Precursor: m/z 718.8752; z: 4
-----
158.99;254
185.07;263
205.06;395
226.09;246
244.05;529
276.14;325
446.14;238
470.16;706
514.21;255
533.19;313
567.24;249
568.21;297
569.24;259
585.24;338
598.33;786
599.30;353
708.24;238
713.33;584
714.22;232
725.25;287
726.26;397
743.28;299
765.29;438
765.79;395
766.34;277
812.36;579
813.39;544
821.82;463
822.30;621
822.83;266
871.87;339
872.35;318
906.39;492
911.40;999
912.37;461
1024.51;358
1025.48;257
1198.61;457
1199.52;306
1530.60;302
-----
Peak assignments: y8 (911.40) | y5 (598.33) | y4 (470.16) | y14++ (822.30) | y6 (713.33) | y7 (812.36) | y2 (244.05) | y8 13C (912.37) | y10 (1198.61) | y13++ (765.29) | b8-NH3 (726.26) | y9 (1024.51) | y5 13C (599.30) | y15++ (871.87) | b6 (585.24) | y10 13C (1199.52) | b8 (743.28) | b6-NH3 (568.21) | b8-H2O (725.25) | y9 13C (1025.48) | b5 (514.21) | b2 (158.99) | b6-H2O (567.24) | y2-H2O (226.09) | y6 13C (714.22)
Sequences that fit:
  SALQNAASIAGM[Oxidation]VLTTEC[Propionamide]IVVDKPEPK, probability 85%
  another sequence or form, probability 15%
Cleavages seen: 15 of 26
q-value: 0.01
Species: Trichodesmium erythraeum
Precursor neutral mass: 2871.472 Da
Residues whose order the peaks leave open: S1-A2, L3-N5, A7-S8, I9-M12, T15-E17, P24-E25, P26-K27

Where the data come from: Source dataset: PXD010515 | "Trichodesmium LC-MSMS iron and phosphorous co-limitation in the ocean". Organism: Trichodesmium erythraeum IMS101. Sample conditions: strain: IMS101. Protease: trypsin. These spectra were measured on Orbitrap Fusion. MS2 resolution: low (0.5 m/z tolerance).